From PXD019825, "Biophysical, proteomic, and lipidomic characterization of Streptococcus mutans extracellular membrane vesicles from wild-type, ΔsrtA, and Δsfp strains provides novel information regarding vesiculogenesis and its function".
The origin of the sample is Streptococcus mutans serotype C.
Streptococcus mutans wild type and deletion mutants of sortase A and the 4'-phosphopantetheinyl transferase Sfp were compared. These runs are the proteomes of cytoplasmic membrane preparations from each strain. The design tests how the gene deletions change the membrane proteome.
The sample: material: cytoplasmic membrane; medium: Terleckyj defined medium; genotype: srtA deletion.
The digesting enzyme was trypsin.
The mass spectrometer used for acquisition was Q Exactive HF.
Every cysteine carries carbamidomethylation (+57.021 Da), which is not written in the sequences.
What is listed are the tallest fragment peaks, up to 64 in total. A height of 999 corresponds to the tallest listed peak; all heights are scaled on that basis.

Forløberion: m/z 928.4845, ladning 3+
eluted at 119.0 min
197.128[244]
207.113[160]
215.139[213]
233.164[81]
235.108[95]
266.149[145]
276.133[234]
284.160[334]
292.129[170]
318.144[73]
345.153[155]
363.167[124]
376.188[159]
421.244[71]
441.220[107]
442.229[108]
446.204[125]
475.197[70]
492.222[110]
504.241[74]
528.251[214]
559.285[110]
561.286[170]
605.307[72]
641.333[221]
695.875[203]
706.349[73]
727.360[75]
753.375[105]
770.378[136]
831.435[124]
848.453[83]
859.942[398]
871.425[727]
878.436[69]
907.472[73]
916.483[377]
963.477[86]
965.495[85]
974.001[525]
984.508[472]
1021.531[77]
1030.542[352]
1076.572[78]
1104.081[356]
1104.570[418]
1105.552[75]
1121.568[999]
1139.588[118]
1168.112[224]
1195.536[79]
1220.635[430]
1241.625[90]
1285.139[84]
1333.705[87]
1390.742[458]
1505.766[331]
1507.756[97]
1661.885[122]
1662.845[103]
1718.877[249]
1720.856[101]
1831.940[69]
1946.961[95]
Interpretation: LTSFGAFIDLGGVDGLVHITELSHER - very strong
Chemical formula: C125H195N33O39
Precursor mass error: +1.0 ppm
Intensity explained: 84%
Cleavages seen: 21 of 25
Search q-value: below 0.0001
Source protein: 30S ribosomal protein S1 (rpsA, A0AAX1K3H4)
Protein's organism: Streptococcus mutans
Residues whose order the peaks leave open: L1-T2, G12-V13, H24-R26
Identified fragments:
197.128[244] "b2-H2O+"
207.113[160] "internal SF-CO"
215.139[213] "b2+"
233.164[81] "n/a"
235.108[95] "internal SF"
266.149[145] "n/a"
276.133[234] "internal FGA"
284.160[334] "b3-H2O+"
292.129[170] "internal SFG"
318.144[73] "n/a"
345.153[155] "n/a"
363.167[124] "internal SFGA"
376.188[159] "internal FID"
421.244[71] "n/a"
441.220[107] "y3+"
442.229[108] "n/a"
446.204[125] "n/a"
475.197[70] "n/a"
492.222[110] "n/a"
504.241[74] "n/a"
528.251[214] "y4+"
559.285[110] "b6-H2O+"
561.286[170] "y9++"
605.307[72] "n/a"
641.333[221] "y5+"
695.875[203] "y12++"
706.349[73] "b7-H2O+"
727.360[75] "n/a"
753.375[105] "y13++"
770.378[136] "y6+"
831.435[124] "y15++"
848.453[83] "n/a"
859.942[398] "y16++"
871.425[727] "y7+"
878.436[69] "n/a"
907.472[73] "y17-H2O++"
916.483[377] "y17++"
963.477[86] "n/a"
965.495[85] "y18-NH3++"
974.001[525] "y18++"
984.508[472] "y8+"
1021.531[77] "y19-H2O++"
1030.542[352] "y19++"
1076.572[78] "n/a"
1104.081[356] "y20++"
1104.570[418] "b11-H2O+"
1105.552[75] "n/a"
1121.568[999] "y9+"
1139.588[118] "y21++"
1168.112[224] "y22++"
1195.536[79] "n/a"
1220.635[430] "y10+"
1241.625[90] "y23++"
1285.139[84] "y24++"
1333.705[87] "y11+"
1390.742[458] "y12+"
1505.766[331] "y13+"
1507.756[97] "n/a"
1661.885[122] "n/a"
1662.845[103] "b17+"
1718.877[249] "y16+"
1720.856[101] "n/a"
1831.940[69] "y17+"
1946.961[95] "y18+"